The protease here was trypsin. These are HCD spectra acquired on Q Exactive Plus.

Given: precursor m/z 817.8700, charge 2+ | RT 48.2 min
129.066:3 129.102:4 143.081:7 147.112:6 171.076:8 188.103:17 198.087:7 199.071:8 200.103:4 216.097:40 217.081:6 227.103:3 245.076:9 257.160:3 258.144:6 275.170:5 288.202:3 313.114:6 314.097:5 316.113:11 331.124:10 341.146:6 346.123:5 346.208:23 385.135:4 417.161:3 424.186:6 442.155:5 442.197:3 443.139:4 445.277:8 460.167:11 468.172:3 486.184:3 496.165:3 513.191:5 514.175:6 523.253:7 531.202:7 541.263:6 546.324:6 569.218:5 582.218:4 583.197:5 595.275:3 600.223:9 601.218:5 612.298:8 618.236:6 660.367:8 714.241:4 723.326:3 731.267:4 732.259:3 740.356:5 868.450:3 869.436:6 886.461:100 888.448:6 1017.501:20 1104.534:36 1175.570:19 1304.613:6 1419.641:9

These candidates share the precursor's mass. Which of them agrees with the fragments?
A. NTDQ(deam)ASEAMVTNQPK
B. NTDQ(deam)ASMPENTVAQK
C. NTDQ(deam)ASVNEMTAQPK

NTDQ(deam)ASMPENTVAQK, choice B.

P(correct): 0.99
Peak identities: y1-18 = 129.102, y1 = 147.112, a2 = 188.103, b2-18 = 198.087, b2-17 = 199.071, int AQ = 200.103, b2 = 216.097, int TD = 217.081, int PE = 227.103, int DQ(deam) = 245.076, y2-18 = 257.160, y2-17 = 258.144, y2 = 275.170, b3-18 = 313.114, b3-17 = 314.097, int DQ(deam)A = 316.113, b3 = 331.124, int PEN = 341.146, int TDQ(deam) = 346.123, y3 = 346.208, int TDQ(deam)A = 417.161, b4-18 = 442.155, b4-17 = 443.139, y4 = 445.277, b4 = 460.167, b5-18 = 513.191, b5-17 = 514.175, b5 = 531.202, int PENTV = 541.263, y5 = 546.324, b6-18 = 600.223, int PENTVA = 612.298, b6 = 618.236, y6 = 660.367, b7-18 = 731.267, y8-18 = 868.450, y8-17 = 869.436, y8 = 886.461, y9 = 1017.501, y10 = 1104.534, y11 = 1175.570, y12 = 1304.613, y13 = 1419.641